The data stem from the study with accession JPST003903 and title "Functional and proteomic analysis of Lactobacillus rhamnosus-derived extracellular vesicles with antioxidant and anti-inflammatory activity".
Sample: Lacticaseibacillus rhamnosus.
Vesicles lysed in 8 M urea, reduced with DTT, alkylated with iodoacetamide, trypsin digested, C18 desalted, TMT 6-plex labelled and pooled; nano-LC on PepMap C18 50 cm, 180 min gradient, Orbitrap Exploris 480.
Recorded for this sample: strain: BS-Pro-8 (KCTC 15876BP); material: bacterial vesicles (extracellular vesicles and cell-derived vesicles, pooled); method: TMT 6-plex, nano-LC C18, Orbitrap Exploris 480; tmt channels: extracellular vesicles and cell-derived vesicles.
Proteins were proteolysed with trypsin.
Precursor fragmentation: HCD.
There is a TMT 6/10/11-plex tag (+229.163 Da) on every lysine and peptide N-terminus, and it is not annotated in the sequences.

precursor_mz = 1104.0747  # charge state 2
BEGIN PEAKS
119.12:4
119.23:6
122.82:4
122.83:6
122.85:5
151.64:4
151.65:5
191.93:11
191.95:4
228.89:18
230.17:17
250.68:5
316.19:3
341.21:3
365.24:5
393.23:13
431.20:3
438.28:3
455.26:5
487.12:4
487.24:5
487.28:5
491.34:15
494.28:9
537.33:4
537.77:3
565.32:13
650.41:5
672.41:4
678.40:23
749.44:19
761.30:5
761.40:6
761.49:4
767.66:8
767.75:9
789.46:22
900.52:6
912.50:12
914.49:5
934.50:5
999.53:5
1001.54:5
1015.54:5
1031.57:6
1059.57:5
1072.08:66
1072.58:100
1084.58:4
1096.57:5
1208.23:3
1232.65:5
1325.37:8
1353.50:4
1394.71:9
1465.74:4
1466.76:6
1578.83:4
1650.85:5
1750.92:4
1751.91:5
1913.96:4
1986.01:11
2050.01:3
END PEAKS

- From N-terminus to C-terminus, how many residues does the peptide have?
  17 residues.

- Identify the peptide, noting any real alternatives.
  YTALAYFM[Oxidation]PDFAVRPSL
Assignment confidence: confident, 99%

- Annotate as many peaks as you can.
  {"parent-CH4SO^2+ isotope": 1072.58, "parent-CH4SO^2+": 1072.08, "b4": 678.40, "y7": 789.46, "b5": 749.44, "intact tag": 230.17, "b3": 565.32, "b1": 393.23, "b6": 912.50, "y12-CH4SO": 1394.71, "b2": 494.28, "a7": 1031.57, "y13-CH4SO isotope": 1466.76, "a1": 365.24, "b7": 1059.57, "a4": 650.41, "y9": 1001.54, "y4-NH3": 455.26, "y14-CH4SO": 1578.83, "a3": 537.33, "y10-CH4SO": 1084.58, "y13-CH4SO": 1465.74, "y16-CH4SO": 1750.92, "y3": 316.19, "PDFA internal": 431.20}

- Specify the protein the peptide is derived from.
  C40 family peptidase (HWN39_11970, A0A7Y7QI38), residues 492 to 508; it is shared, with other genes numbering 3.

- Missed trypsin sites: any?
  No site was missed.

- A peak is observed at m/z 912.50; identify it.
  The identity of the m/z 912.50 peak is b6: the first 6 residues (YTALAY), charge 1+.

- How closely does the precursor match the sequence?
  With a calculated m/z of 1104.0741, the error comes to +0.6 ppm.